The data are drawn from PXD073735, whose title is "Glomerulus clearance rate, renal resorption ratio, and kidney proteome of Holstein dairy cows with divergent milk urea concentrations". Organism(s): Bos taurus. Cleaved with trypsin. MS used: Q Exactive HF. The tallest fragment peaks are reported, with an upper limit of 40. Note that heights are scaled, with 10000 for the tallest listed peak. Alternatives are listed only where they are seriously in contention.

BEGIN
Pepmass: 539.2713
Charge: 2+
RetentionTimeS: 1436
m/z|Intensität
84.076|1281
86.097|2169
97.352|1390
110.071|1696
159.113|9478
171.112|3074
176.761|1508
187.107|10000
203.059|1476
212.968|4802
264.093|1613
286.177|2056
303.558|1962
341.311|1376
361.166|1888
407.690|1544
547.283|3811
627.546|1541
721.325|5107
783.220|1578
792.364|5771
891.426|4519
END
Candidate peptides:
  SVVAC[Propionamide]ESVGR [0.90]
Error: -0.4 ppm
Matched intensity: 66%
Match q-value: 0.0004
Measured neutral mass: 1076.528 Da
Order taken from the database: S1-V2, E6-R10
Identified fragments: 159.11 is a2+; 171.11 is internal-VA; 187.11 is b2+; 286.18 is b3+; 361.17 is y6++; 547.28 is y5+; 721.33 is y6+; 792.36 is y7+; 891.43 is y8+